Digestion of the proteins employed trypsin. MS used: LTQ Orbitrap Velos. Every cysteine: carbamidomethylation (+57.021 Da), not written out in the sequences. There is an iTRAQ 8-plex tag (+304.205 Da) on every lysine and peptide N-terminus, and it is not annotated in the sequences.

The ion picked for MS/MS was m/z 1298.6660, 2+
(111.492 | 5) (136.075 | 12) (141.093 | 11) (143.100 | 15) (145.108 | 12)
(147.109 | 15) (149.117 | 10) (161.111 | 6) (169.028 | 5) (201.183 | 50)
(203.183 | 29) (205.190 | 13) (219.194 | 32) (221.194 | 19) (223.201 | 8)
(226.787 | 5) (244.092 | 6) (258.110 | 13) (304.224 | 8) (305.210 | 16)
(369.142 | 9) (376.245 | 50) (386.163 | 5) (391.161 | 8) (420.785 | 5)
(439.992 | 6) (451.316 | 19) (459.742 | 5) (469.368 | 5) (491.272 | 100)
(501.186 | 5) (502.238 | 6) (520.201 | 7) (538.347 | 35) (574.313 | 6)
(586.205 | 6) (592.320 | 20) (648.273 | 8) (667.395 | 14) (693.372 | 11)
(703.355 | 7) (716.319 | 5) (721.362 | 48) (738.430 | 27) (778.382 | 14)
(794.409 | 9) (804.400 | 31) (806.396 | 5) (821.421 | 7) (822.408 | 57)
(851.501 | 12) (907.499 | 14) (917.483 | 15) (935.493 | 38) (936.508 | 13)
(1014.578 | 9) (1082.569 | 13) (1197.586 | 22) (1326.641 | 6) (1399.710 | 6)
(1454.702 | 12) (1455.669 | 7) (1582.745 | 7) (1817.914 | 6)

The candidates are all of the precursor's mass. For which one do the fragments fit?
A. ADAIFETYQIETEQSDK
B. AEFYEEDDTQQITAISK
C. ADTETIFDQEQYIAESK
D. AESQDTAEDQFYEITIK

Candidate C, ADTETIFDQEQYIAESK. In terms of matched b and y ions, the counts are 3 for A, 3 for B, 17 for C and 3 for D.

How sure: firm, 99%
Marked peaks: 136.075 is imm. Y | 244.092 is DQ internal | 305.210 is tag ion | 376.245 is b1 | 386.163 is QEQ internal | 391.161 is FDQ internal | 451.316 is y1 | 491.272 is b2 | 520.201 is FDQE internal | 538.347 is y2 | 574.313 is b3-H2O | 592.320 is b3 | 667.395 is y3 | 693.372 is a4 | 703.355 is b4-H2O | 721.362 is b4 | 738.430 is y4 | 804.400 is b5-H2O | 822.408 is b5 | 851.501 is y5 | 907.499 is a6 | 917.483 is b6-H2O | 935.493 is b6 | 1014.578 is y6 | 1082.569 is b7 | 1197.586 is b8 | 1399.710 is y9 | 1454.702 is b10 | 1582.745 is b11